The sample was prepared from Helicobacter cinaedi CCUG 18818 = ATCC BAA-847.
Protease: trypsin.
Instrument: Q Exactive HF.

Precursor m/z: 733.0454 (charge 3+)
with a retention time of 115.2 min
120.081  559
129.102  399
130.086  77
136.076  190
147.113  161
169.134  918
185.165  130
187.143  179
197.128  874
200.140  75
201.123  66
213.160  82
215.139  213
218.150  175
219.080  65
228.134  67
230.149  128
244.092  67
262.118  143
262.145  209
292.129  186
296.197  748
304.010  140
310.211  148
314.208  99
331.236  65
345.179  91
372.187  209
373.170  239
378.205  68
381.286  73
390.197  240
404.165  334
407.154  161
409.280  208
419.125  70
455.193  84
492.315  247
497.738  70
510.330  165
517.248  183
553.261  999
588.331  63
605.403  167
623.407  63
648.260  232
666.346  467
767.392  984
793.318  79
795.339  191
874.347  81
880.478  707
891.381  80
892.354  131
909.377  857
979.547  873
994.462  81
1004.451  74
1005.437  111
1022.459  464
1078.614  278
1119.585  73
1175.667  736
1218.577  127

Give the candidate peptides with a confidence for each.
- TKDMGDFNIPVVITIYQDK (almost certain)

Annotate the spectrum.
immonium F: 120.081
y1-H2O: 129.102
y1-NH3: 130.086
immonium Y: 136.076
y1: 147.113
PV-CO internal: 169.134
VI-CO internal: 185.165
IT-CO internal: 187.143
PV internal: 197.128
NI-CO internal: 200.140
VI internal: 213.160
IT internal: 215.139
NI internal: 228.134
b2: 230.149
QD internal: 244.092
FN internal: 262.118
YQ internal: 292.129
PVV internal: 296.197
IPV internal: 310.211
VIT internal: 314.208
b3: 345.179
y3-H2O: 372.187
y3-NH3: 373.170
TIY internal: 378.205
y3: 390.197
YQD internal: 407.154
IPVV internal: 409.280
DMGD internal: 419.125
b8 2+: 455.193
PVVIT internal: 510.330
y4: 553.261
y10 2+: 588.331
b6: 648.260
y5: 666.346
y6: 767.392
b7: 795.339
y7: 880.478
b8-NH3: 892.354
b8: 909.377
y8: 979.547
a9: 994.462
b9-H2O: 1004.451
b9-NH3: 1005.437
b9: 1022.459
y9: 1078.614
y10: 1175.667
b11: 1218.577

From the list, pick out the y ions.
y1, y3, y4, y5, y6, y7, y8, y9 and y10.